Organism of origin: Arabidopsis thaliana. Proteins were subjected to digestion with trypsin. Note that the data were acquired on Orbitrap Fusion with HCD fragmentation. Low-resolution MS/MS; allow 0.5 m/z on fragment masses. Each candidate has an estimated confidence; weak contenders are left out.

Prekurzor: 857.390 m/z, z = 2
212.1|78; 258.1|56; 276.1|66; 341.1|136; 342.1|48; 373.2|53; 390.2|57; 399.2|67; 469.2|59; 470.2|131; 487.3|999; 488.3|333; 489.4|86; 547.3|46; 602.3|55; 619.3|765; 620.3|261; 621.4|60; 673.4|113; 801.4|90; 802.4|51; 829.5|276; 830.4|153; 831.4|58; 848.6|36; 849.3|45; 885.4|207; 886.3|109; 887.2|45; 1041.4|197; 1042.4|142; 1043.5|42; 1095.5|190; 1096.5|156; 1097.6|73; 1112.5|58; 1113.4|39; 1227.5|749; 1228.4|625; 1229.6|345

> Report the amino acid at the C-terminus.
It is lysine (K).

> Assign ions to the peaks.
y_2+ +EK = 276.1, y_3+ +N = 390.2, y_4+ +P = 487.3, y_6+ +AD = 673.4, y_8+ +PD = 885.4, y_10+ +PL = 1095.5, b_5+ = 619.3, b_7+ +PL = 829.5, b_9+ +PD = 1041.4, b_10+ +A = 1112.5, b_11+ +D = 1227.5, y_2-H2O+ = 258.1, y_3-NH3+ = 373.2, y_4-H2O+ = 469.2, y_4-NH3+ = 470.2, a_7+ = 801.4, p-H2O++ = 848.6, y_4+ M+1 = 488.3, b_5+ M+1 = 620.3, b_7+ M+1 = 830.4, y_8+ M+1 = 886.3, b_9+ M+1 = 1042.4, y_10+ M+1 = 1096.5, b_10+ M+1 = 1113.4, b_11+ M+1 = 1228.4

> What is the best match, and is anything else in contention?
* SMREDPLPDADPNEK | 0.99

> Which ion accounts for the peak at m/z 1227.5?
You are looking at b_11+ at m/z 1227.5, which corresponds to the first 11 residues (SMREDPLPDAD), charge 1+.

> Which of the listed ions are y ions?
y2, y3, y4, y6, y8 and y10.